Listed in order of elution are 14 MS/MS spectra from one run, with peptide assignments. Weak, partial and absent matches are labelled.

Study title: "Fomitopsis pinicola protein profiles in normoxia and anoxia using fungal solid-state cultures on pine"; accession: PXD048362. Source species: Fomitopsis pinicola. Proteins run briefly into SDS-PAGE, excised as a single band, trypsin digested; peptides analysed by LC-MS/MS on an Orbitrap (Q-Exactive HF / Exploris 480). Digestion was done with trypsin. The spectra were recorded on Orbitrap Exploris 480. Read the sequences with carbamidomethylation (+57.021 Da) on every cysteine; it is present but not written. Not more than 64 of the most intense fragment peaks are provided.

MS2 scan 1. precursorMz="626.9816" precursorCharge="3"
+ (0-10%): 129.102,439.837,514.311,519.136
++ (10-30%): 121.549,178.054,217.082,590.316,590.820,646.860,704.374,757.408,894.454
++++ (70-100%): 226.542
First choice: DEQVDIAITHGADKGPGR, probability 0.90
Elemental formula: C78H127N25O29
Theoretical neutral mass: 1877.9232 Da
Bond coverage: 5 of 17
Annotation:
a2: 217.082
y5: 514.311
y12++: 590.316
y12++ M+1: 590.820
y13++: 646.860
y14++: 704.374
y9: 894.454

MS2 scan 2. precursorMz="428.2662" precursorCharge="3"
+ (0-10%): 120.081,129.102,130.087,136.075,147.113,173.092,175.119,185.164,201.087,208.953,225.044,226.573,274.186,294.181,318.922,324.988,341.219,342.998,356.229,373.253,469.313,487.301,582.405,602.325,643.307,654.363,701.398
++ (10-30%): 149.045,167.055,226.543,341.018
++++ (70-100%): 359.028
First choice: KGAVIIVDNVVR, probability 0.90
Elemental formula: C57H103N17O16
Theoretical neutral mass: 1281.7769 Da
Bond coverage: 8 of 11
Annotation:
b3-H2O++: 120.081
y1: 175.119
y2: 274.186
b4: 356.229
y3: 373.253
b5: 469.313
y4: 487.301
b6: 582.405
y5: 602.325
y6: 701.398

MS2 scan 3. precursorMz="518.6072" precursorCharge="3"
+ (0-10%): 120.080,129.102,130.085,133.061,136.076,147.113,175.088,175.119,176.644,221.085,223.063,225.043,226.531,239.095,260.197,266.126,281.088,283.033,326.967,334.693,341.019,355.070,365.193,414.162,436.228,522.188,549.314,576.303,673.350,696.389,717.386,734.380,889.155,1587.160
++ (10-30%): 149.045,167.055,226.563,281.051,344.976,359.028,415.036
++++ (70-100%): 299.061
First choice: AGHVALFNAPNSDIK, probability 0.90
Elemental formula: C69H108N20O21
Theoretical neutral mass: 1552.7998 Da
Bond coverage: 9 of 14
Annotation:
Imm-F: 120.080
y1-H2O: 129.102
y1-NH3: 130.085
y1: 147.113
y2: 260.197
b3: 266.126
b4: 365.193
b5: 436.228
b6: 549.314
y5: 576.303
y6: 673.350
b7: 696.389

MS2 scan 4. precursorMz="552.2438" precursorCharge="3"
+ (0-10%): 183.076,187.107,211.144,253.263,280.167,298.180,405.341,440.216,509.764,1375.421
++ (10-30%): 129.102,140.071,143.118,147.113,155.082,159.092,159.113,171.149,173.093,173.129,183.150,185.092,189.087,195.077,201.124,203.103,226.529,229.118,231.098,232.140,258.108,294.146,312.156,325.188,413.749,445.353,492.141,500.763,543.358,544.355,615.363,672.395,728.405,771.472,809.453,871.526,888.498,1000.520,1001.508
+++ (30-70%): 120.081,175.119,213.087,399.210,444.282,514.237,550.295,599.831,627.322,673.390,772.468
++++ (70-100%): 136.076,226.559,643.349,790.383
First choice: NDM[Oxidation]DYPIYIDSHR, probability 0.99
Elemental formula: C71H103N19O25S
Theoretical neutral mass: 1653.7093 Da
Bond coverage: 7 of 12
Annotation:
Imm-Y: 136.076
y1: 175.119
y3: 399.210
b4: 492.141
y8++: 500.763
y4: 514.237
y5: 627.322
y6: 790.383
y8: 1000.520

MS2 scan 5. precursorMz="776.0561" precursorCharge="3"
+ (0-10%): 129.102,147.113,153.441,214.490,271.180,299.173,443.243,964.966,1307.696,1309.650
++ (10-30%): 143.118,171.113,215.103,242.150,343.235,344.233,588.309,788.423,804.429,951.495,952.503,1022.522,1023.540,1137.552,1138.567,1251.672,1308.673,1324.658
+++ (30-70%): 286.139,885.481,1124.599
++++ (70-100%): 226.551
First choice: VDALSDADSKAEPAAPSIGLENR, probability 0.90
Elemental formula: C97H160N28O38
Theoretical neutral mass: 2325.1448 Da
Bond coverage: 6 of 22
Annotation:
b2: 215.103
b3: 286.139
y8++: 443.243
y5: 588.309
y7: 788.423
y8: 885.481
y11: 1124.599

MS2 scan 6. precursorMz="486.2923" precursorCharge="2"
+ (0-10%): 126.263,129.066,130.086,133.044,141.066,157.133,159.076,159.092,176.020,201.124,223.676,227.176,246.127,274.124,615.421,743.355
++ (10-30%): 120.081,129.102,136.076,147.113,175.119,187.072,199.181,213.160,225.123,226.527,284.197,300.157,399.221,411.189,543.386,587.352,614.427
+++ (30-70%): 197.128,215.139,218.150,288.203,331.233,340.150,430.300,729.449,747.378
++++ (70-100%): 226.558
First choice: ELDALVIAK, probability 0.50; or ELDALVLAK, probability 0.50
The I/L forms fit the peaks equally well.
Annotation, taking the likeliest candidate:
y1-H2O: 129.102
y1-NH3: 130.086
y1: 147.113
int DA-CO: 159.076
int DA: 187.072
y2-NH3: 201.124
int LV: 213.160
a2: 215.139
y2: 218.150
b2-H2O: 225.123
int ALV: 284.197
int LDA: 300.157
y3: 331.233
b3-H2O: 340.150
int DALV: 399.221
b4-H2O: 411.189
y4: 430.300
y5: 543.386
y6: 614.427
y7: 729.449

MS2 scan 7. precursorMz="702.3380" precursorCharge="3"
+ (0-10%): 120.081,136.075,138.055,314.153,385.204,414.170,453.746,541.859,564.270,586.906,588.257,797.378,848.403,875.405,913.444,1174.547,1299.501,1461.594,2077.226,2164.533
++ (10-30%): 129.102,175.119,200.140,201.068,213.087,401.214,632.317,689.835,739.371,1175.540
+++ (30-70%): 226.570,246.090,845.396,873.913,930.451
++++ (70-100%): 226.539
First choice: MNLGPDVDLEDYVSRPER, probability 0.99
Elemental formula: C89H141N25O32S
Theoretical neutral mass: 2103.9895 Da
Bond coverage: 9 of 17
Annotation:
Imm-Y: 136.075
y1: 175.119
int PD: 213.087
b2: 246.090
y3: 401.214
y7++: 453.746
y10++: 632.317
y11++: 689.835
y12++: 739.371
y14++: 845.396
y15++: 873.913
y16++: 930.451

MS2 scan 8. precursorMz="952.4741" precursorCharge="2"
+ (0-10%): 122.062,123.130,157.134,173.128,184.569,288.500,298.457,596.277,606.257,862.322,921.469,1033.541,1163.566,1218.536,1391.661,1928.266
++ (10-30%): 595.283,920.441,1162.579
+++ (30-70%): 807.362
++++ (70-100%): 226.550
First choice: ALSDQNLELIPDYEQR, probability 0.90
Elemental formula: C82H130N22O30
Theoretical neutral mass: 1902.9323 Da
Bond coverage: 5 of 15
Annotation:
a2: 157.134
y4: 595.283
y6: 807.362
y7: 920.441
y8: 1033.541
y9: 1162.579

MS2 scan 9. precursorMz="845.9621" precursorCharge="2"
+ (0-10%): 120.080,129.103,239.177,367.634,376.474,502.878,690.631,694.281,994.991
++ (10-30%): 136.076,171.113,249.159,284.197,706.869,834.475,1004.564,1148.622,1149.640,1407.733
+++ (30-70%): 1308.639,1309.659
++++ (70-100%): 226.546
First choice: VAIVCGSGLSTLASSLR, probability 0.90
Elemental formula: C71H127N21O24S
Theoretical neutral mass: 1689.9084 Da
Bond coverage: 6 of 16
Annotation:
b2: 171.113
b3: 284.197
y8: 834.475
y10: 1004.564
y12: 1148.622
y13: 1308.639
y14: 1407.733

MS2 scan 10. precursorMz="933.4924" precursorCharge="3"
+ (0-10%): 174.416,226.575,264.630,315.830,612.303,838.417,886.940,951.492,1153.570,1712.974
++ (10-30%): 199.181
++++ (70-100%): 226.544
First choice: LINDTTAIALGYGITKSDLPEPENPR, probability 0.60
Annotation:
a2: 199.181
y5: 612.303
y7: 838.417
y16++: 886.940
y8: 951.492
y10: 1153.570

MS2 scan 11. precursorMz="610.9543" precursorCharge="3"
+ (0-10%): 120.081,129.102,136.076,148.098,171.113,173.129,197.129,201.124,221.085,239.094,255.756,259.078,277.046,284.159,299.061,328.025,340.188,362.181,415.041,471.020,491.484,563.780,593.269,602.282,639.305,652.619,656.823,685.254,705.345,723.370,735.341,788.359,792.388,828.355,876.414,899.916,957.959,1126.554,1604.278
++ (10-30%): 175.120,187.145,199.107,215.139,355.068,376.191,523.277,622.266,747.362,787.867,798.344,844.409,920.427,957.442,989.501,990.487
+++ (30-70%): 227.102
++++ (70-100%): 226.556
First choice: CPPSDQLLNALMDNSR, probability 0.90
Elemental formula: C74H123N23O27S2
Theoretical neutral mass: 1829.8400 Da
Bond coverage: 7 of 15
Annotation:
y1: 175.120
y3: 376.191
y5: 622.266
b6: 685.254
y6: 735.341
y7-H2O: 788.359
b7: 798.344
y8: 920.427

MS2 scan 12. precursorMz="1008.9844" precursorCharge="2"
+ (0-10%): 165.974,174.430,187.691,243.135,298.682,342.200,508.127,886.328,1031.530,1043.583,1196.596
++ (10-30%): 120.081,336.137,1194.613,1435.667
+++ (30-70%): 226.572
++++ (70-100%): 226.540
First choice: GMFASDTIYSDLNVDQIK, probability 0.60
Annotation:
Imm-F: 120.081
b3: 336.137
y9: 1031.530
y10: 1194.613

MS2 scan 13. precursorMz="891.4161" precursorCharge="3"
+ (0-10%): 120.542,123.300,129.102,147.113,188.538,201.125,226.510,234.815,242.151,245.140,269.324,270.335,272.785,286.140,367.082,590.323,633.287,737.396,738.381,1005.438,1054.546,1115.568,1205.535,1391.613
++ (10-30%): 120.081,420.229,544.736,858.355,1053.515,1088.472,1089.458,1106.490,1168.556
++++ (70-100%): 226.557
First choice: VAERGDDDFTVADLDGMQFGIAAMK, probability 0.90
Elemental formula: C114H178N30O40S2
Theoretical neutral mass: 2671.2258 Da
Bond coverage: 11 of 24
Annotation:
Imm-F: 120.081
y1-H2O: 129.102
y1: 147.113
int TV: 201.125
int GIA: 242.151
int VAD: 286.140
y4: 420.229
b10-H2O++: 544.736
y6: 590.323
y7: 737.396
b8: 858.355
b9: 1005.438
y10: 1053.515
b10-H2O: 1088.472
b10-NH3: 1089.458
b10: 1106.490
y11: 1168.556
b11: 1205.535
b13: 1391.613

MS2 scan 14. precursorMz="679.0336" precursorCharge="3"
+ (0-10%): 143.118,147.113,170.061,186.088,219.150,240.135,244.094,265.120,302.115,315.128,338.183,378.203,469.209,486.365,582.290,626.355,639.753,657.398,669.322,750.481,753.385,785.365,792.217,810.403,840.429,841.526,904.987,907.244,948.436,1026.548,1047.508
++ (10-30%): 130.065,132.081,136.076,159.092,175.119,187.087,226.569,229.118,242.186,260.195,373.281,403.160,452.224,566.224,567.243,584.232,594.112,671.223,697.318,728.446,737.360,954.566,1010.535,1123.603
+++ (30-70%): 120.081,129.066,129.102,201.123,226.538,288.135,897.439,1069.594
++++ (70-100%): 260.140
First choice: KEYTDPVDVFLALNALAR, probability 0.90
Elemental formula: C93H147N23O28
Theoretical neutral mass: 2034.0786 Da
Bond coverage: 6 of 17
Annotation:
Imm-F: 120.081
Imm-Y: 136.076
y1: 175.119
b2-H2O: 240.135
y6: 657.398
y7: 728.446
y8: 841.526
b8: 948.436
b9: 1047.508